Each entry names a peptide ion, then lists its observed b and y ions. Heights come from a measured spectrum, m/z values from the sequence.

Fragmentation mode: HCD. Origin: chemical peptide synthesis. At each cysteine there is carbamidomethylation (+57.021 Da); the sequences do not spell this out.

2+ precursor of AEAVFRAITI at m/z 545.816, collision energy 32
132.102	16	y1
201.087	72	b2
233.150	39	y2
272.124	38	b3
337.685	2	b6++
371.193	2	b4
373.203	3	b7++
573.372	7	y5
674.362	9	b6
720.440	61	y6
745.399	17	b7
819.509	42	y7
858.483	38	b8
890.546	100	y8
959.531	10	b9
1019.588	3	y9

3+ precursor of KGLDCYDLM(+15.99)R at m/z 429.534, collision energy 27
175.119	15	y1
186.124	3	b2
218.123	8	y3++
275.636	3	y4++
287.636	3	b5++
299.208	11	b3
322.154	31	y2
357.168	3	y5++
414.235	39	b4
426.681	1	b7++
435.238	68	y3
550.265	100	y4
574.265	96	b5
713.329	14	y5
737.329	12	b6
852.356	15	b7
965.440	1	b8

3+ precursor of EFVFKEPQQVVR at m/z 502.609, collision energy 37
175.119	20	y1
274.187	11	y2
277.118	7	b2
363.716	10	y6++
373.256	16	y3
492.285	9	y8++
501.314	30	y4
565.819	4	y9++
629.373	7	y5
726.426	100	y6
855.468	38	y7
983.563	11	y8
1130.632	2	y9

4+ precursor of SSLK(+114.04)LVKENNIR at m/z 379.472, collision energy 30
175.071	35	b2
175.119	53	y1
265.650	7	b4++
288.203	29	y2
322.192	4	b5++
387.217	100	y6++
402.246	20	y3
436.751	54	y7++
447.605	11	y10+++
493.293	54	y8++
516.289	52	y4
530.293	6	b4
614.362	25	y9++
643.377	24	b5
645.331	93	y5
773.426	81	y6
872.495	28	y7
985.579	11	y8

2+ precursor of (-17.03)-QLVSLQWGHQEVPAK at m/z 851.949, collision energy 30
147.113	15	y1
218.150	8	y2
315.203	100	y3
324.192	15	b3
411.224	23	b4
414.271	13	y4
524.308	7	b5
526.270	3	y9++
543.314	4	y5
590.299	3	y10++
645.317	2	b11++
646.841	6	y11++
652.366	4	b6
671.372	7	y6
690.357	13	y12++
739.891	4	y13++
808.431	8	y7
838.446	5	b7
865.453	26	y8
895.467	2	b8
1032.526	5	b9
1051.532	25	y9
1160.585	6	b10
1179.591	12	y10
1289.627	22	b11
1292.675	3	y11
1379.707	3	y12
1388.696	35	b12
1556.786	2	b14